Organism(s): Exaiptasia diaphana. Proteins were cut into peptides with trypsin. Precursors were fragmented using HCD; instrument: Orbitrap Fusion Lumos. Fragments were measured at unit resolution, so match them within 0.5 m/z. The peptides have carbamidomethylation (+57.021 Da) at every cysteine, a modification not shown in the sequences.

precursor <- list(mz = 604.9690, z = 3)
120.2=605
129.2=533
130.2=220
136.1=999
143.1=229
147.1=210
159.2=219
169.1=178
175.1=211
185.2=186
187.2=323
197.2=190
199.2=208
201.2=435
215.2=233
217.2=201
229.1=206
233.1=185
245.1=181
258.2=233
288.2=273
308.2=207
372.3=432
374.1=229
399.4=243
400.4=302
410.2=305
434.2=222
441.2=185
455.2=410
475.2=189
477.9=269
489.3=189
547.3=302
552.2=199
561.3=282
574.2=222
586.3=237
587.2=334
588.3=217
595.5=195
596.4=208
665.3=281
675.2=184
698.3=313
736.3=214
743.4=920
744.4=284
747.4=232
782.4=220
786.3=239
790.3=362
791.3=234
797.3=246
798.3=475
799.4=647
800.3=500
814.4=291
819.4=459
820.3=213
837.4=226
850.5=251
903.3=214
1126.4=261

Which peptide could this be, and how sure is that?
LTDEEVDTLVHGLEDK
Confidence in the match: very high

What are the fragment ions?
147.1: y1, 561.3: y5, 698.3: y6, 797.3: y7, 399.4: y7++, 1126.4: y10, 850.5: y15++, 215.2: b2, 903.3: b8, 129.2: y1-H2O, 245.1: y2-NH3, 374.1: y3-NH3, 441.2: b4-H2O, 187.2: a2

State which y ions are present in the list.
y1, y5, y6, y7, y10 and y15.